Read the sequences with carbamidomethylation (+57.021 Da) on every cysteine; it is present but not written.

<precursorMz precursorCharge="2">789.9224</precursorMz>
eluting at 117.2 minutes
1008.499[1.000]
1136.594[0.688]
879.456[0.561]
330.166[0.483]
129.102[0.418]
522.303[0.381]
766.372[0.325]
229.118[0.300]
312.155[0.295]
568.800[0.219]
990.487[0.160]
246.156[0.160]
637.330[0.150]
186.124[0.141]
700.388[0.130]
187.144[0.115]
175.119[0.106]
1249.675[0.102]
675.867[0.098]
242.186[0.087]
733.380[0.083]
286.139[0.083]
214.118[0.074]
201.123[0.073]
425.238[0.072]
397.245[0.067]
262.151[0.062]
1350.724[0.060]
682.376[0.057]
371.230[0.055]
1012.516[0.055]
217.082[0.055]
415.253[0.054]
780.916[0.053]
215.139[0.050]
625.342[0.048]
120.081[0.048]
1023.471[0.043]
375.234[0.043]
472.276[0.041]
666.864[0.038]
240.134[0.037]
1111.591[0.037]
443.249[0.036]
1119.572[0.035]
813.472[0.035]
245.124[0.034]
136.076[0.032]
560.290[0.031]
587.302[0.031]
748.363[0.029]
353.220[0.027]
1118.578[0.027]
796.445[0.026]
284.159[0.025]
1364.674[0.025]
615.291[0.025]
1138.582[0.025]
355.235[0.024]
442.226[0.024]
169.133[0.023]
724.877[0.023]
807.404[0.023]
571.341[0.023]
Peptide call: IDTLKEIEDFISR
How sure: 99%
Other candidates: nothing close
Modified residues: none | Molecular formula: C70H115N17O24 | Precursor error: +0.1 ppm | Cleavages seen: 12 of 12 | Species: Helicobacter cinaedi | Precursor neutral mass: 1577.830 Da | Order taken from the database: none
Peak assignments: 120.081 is immonium F | 175.119 is y1 | 187.144 is TL-CO internal | 201.123 is a2 | 215.139 is TL internal | 217.082 is DT internal | 229.118 is b2 | 242.186 is LK internal | 245.124 is y2-NH3 | 262.151 is y2 | 312.155 is b3-H2O | 330.166 is b3 | 353.220 is LKE-H2O internal | 371.230 is LKE internal | 375.234 is y3 | 415.253 is a4 | 425.238 is b4-H2O | 443.249 is b4 | 472.276 is TLKE internal | 522.303 is y4 | 560.290 is y9-NH3 2+ | 568.800 is y9 2+ | 571.341 is b5 | 625.342 is y10 2+ | 637.330 is y5 | 666.864 is y11-H2O 2+ | 675.867 is y11 2+ | 682.376 is b6-H2O | 700.388 is b6 | 733.380 is y12 2+ | 748.363 is y6-H2O | 766.372 is y6 | 780.916 is prec-H2O 2+ | 796.445 is b7-NH3 | 813.472 is b7 | 879.456 is y7 | 990.487 is y8-H2O | 1008.499 is y8 | 1118.578 is y9-H2O | 1119.572 is y9-NH3 | 1136.594 is y9 | 1249.675 is y10 | 1350.724 is y11

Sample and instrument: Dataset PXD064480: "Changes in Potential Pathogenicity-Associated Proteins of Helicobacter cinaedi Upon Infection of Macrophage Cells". The sample is from Helicobacter cinaedi CCUG 18818 = ATCC BAA-847. enzyme=trypsin. Which instrument? Q Exactive HF.